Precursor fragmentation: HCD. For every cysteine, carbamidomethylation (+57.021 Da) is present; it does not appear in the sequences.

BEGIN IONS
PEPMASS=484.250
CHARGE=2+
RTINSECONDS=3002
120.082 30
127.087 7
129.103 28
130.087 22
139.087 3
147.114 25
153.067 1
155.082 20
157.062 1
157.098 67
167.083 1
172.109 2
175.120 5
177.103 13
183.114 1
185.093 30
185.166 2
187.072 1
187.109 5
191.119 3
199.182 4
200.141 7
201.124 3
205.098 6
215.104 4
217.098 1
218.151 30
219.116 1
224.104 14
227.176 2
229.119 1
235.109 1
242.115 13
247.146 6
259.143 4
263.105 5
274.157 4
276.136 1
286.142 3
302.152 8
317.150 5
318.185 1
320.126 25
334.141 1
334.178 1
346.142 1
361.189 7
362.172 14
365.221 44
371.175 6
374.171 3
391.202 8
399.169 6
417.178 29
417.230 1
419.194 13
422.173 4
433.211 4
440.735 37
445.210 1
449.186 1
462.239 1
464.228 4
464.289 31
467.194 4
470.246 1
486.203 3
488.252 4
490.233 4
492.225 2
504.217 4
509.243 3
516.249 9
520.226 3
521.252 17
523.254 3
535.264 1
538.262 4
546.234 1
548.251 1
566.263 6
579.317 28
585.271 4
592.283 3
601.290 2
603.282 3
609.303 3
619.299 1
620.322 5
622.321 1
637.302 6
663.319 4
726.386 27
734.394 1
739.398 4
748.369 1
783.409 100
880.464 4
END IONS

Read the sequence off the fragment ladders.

With a charge of 2+, the precursor at m/z 484.250 amounts to 966.485 Da as a neutral molecule.

Reading from the C-terminal end, the y series starts at water plus a proton (19.018):
y1 147.114: +128.096 = K
y2 218.151: +71.037 = A
y3 365.221: +147.070 = F
y4 464.289: +99.068 = V
y5 579.317: +115.028 = D
y6 726.386: +147.069 = F
y7 783.409: +57.023 = G
y8 880.464: +97.055 = P
From the end of the y ladder to the whole peptide (MH+): 87.03 = S

b series, reading in from the N-terminus, initial value a proton (1.007):
b2 185.093: +184.086 = a gap that could be P + S
b3 242.115: +57.022 = G
b5 504.217: +262.102 = a gap that could be D + F
b6 603.282: +99.065 = V
The gap from the last b ion to the whole peptide (MH+, less water) is 346.20, which corresponds to unidentified residues

We match the spectrum to SPGFDVFAK, calculated mass 966.481 Da.

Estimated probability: 0.99
Fragment assignments: {"y7": 783.409, "a2": 157.098, "y3": 365.221, "y8^2+": 440.735, "y4": 464.289, "y2": 218.151, "immonium F": 120.082, "b2": 185.093, "internal PGFD": 417.178, "y5": 579.317, "y1-H2O": 129.103, "y6": 726.386, "y1": 147.114, "internal GFD": 320.126, "y1-NH3": 130.087, "internal PG": 155.082, "internal FDV": 362.172, "b3-H2O": 224.104, "internal GF-CO": 177.103, "b3": 242.115, "internal GFDV": 419.194, "internal PGFDV": 516.249, "internal PGF": 302.152, "internal PG-CO": 127.087, "y2-H2O": 200.141, "internal GF": 205.098, "internal VF": 247.146, "b4-H2O": 371.175, "internal DV-CO": 187.109, "internal FD": 263.105, "y8": 880.464, "internal DVFA": 433.211, "internal DV": 215.104, "b5": 504.217, "b6-H2O": 585.271, "internal PGFDVF": 663.319, "b5-H2O": 486.203, "y2-NH3": 201.124, "b6": 603.282, "internal FA-CO": 191.119, "internal FDVF": 509.243, "internal FD-CO": 235.109, "internal VFA": 318.185, "b2-H2O": 167.083, "internal FA": 219.116}